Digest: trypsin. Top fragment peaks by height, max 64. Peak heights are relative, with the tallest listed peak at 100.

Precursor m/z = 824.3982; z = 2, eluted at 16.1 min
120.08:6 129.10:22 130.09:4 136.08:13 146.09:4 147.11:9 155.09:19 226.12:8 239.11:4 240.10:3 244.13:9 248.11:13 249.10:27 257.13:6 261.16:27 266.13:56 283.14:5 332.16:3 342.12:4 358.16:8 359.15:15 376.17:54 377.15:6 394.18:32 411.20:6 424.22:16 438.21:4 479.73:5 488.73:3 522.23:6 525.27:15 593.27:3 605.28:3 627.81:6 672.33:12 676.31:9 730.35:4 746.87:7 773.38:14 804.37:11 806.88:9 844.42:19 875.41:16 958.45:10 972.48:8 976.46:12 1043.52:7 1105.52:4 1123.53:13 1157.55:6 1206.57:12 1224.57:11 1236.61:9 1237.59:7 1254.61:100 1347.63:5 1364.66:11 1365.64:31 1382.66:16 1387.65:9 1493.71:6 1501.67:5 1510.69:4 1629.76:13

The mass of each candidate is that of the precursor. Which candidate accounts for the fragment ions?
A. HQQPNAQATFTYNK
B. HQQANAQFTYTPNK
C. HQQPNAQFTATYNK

A, sequence HQQPNAQATFTYNK. Matched b and y ions stand at 26 for A, 9 for B and 20 for C.

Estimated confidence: 0.99
Annotated peaks: {"y11+": 1254.61, "b2+": 266.13, "b3-H2O+": 376.17, "b3+": 394.18, "y12-NH3+": 1365.64, "b2-NH3+": 249.10, "y2+": 261.16, "y1-H2O+": 129.10, "y7+": 844.42, "b8+": 875.41, "y3+": 424.22, "y12+": 1382.66, "y4+": 525.27, "y6+": 773.38, "b10+": 1123.53, "b2-H2O+": 248.11, "Imm-Y": 136.08, "b9+": 976.46, "y5+": 672.33, "b11-H2O+": 1206.57, "b11+": 1224.57, "y12-H2O+": 1364.66, "b7+": 804.37, "b9-H2O+": 958.45, "b6+": 676.31, "b12+": 1387.65, "y1+": 147.11, "y11-H2O+": 1236.61, "y2-NH3+": 244.13, "internal QP": 226.12, "y8+": 972.48, "y11-NH3+": 1237.59, "y13-H2O++": 746.87, "y9+": 1043.52, "internal QPNA": 411.20, "b3-NH3+": 377.15, "y11++": 627.81, "y10+": 1157.55, "y13-NH3+": 1493.71, "internal QQ": 257.13, "b9-H2O++": 479.73, "b13+": 1501.67, "internal PNA": 283.14, "y1-NH3+": 130.09, "b10-H2O+": 1105.52, "b8++": 438.21, "b5+": 605.28, "b9++": 488.73}